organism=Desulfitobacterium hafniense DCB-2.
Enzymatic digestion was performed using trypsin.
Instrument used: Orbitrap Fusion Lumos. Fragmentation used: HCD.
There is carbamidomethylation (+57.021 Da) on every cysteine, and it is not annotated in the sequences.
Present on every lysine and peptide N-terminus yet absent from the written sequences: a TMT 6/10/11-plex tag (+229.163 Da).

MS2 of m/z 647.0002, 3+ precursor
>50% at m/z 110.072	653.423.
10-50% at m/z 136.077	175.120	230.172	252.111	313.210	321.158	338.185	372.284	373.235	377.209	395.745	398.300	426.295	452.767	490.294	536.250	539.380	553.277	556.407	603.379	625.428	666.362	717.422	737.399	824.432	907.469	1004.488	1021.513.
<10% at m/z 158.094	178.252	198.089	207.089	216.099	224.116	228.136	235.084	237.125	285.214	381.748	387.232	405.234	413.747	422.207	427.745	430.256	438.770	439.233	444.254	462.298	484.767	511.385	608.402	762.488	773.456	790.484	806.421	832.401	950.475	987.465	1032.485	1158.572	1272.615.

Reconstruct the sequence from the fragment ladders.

For precursor m/z 647.0002 and charge 3+: neutral mass 1937.979 Da.

y series, C-terminal residue first, counted from water plus a proton (19.018):
y1 175.120: +156.102 = R
y2 338.185: +163.065 = Y
y3 439.233: +101.048 = T
y4 553.277: +114.044 = N
y5 666.362: +113.085 = L/I
y6 737.399: +71.037 = A
y7 824.432: +87.033 = S
What remains between the final y ion and the whole peptide (MH+)? 1114.55 = an unassigned stretch

b fragments, read from the N-terminus, starting with one proton (1.007):
b1 377.209: +376.202 = M(+15.99) with the terminal +229.16
b2 490.294: +113.085 = L/I
b3 603.379: +113.085 = L/I
b4 717.422: +114.043 = N

b 717.422 plus y 824.432 differs from the neutral mass plus two protons by 398.14 = an unassigned stretch

Together the steps give M(+15.99)LLN<gap 398.14>SALNTYR, with each open stretch written as its mass. L = Leu or Ile.

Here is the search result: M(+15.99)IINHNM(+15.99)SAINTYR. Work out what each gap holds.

- HNM(+15.99): calculated 398.137, observed 398.14
The whole peptide comes to 1937.965 Da, against 1937.979 measured.

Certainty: 99%
Assignments:
  175.120 y1
  338.185 y2
  439.233 y3
  553.277 y4
  666.362 y5
  737.399 y6
  824.432 y7
  377.209 b1
  490.294 b2
  603.379 b3
  717.422 b4
  427.745 b5 2+
  484.767 b6 2+
  158.094 y1-NH3
  321.158 y2-NH3
  422.207 y3-NH3
  536.250 y4-NH3
  806.421 y7-H2O
  907.469 y8-CH4SO
  1021.513 y9-CH4SO
  1158.572 y10-CH4SO
  1272.615 y11-CH4SO
  426.295 b2-CH4SO
  539.380 b3-CH4SO
  653.423 b4-CH4SO
  790.484 b5-CH4SO
  462.298 a2
  198.089 internal NT-H2O
  216.099 internal NT
  224.116 internal NH-CO
  228.136 internal IN
  252.111 internal NH
  110.072 immonium H
  136.077 immonium Y
  230.172 intact tag